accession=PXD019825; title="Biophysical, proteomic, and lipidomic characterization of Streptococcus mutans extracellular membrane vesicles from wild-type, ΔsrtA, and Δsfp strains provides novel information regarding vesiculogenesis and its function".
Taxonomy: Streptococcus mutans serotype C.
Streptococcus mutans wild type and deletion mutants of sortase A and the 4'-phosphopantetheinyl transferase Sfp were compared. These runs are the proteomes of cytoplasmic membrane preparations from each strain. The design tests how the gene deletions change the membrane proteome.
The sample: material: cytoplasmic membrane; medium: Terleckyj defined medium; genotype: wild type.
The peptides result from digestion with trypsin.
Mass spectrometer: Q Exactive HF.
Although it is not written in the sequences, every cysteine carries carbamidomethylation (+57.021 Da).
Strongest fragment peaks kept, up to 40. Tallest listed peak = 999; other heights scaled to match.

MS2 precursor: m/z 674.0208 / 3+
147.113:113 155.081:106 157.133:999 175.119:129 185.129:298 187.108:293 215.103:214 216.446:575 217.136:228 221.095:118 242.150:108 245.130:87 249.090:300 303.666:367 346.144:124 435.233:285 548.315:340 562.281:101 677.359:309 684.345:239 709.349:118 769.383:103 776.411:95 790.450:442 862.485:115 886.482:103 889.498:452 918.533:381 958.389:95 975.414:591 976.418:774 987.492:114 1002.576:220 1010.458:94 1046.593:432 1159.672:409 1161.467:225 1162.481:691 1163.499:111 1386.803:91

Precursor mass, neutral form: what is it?
Using (m/z − 1.00728) × 3, the mass is 2019.041 Da.

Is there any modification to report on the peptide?
Reportable modification: yes; oxidation on M1.

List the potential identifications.
M(ox)TANAENILQKLELPYR
Certainty: 99%

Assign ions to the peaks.
175.119 -> y_1; 221.095 -> a_2; 249.090 -> b_2; 435.233 -> y_3; 548.315 -> y_4; 677.359 -> y_5; 790.450 -> y_6; 886.482 -> y_15 2+; 918.533 -> y_7; 1046.593 -> y_8; 1159.672 -> y_9; 1386.803 -> y_11
Another precursor seems to contribute: DVMLLDLQATTK/2 at m/z 674.36, with 147.113 -> y_1; 215.103 -> b_2; 346.144 -> b_3; 776.411 -> y_7; 889.498 -> y_8; 1002.576 -> y_9